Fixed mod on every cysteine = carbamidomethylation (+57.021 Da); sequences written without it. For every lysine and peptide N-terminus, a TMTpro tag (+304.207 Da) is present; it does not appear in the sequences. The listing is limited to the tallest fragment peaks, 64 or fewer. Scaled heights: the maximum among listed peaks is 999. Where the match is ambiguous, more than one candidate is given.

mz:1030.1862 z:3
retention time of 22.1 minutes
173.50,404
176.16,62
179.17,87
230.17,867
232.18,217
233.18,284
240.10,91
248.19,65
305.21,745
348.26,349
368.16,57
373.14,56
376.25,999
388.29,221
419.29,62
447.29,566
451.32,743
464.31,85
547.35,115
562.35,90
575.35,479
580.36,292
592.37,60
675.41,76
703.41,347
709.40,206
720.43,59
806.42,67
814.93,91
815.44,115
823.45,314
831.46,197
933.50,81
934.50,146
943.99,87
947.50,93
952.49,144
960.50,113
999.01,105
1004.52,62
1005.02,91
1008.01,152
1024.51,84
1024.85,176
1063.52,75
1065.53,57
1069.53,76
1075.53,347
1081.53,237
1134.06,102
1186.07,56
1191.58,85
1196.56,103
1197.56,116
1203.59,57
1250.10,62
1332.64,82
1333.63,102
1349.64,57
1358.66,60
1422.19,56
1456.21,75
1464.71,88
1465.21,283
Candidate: AAQQQEDQEQKDEENEEK [secure, 99%]
PTMs: only the fixed ones | Error: -1.5 ppm | Share of listed intensity explained: 65% | Backbone bonds with an ion: 17 of 17 | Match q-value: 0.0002 | From protein: Immunoglobulin-binding protein 1 (Igbp1, O08836) | Position in protein: 297-314 | Species: Rattus norvegicus | Observed mass: 3087.537 Da | Stretches of unproven order: none
Peaks accounted for:
305.21,whole tag
348.26,a1
373.14,QED internal
376.25,b1
419.29,a2
447.29,b2
451.32,y1
547.35,a3
562.35,y2-H2O
575.35,b3
580.36,y2
675.41,a4
703.41,b4
709.40,y3
806.42,y4-NH3
814.93,y8++
815.44,y8++ isotope
823.45,y4
831.46,b5
952.49,y5
960.50,b6
999.01,y11-NH3++
1004.52,b12++
1005.02,b12++ isotope
1024.51,precursor-NH3+++
1024.85,precursor-NH3+++ isotope
1063.52,y6-H2O
1075.53,b7
1081.53,y6
1196.56,y7
1197.56,y7 isotope
1203.59,b8
1332.64,b9
1333.63,b9 isotope

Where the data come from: This one is from Rattus norvegicus. Sample details: material: whole brain. Protease used: trypsin. Acquisition details: instrument Orbitrap Fusion, fragmentation HCD.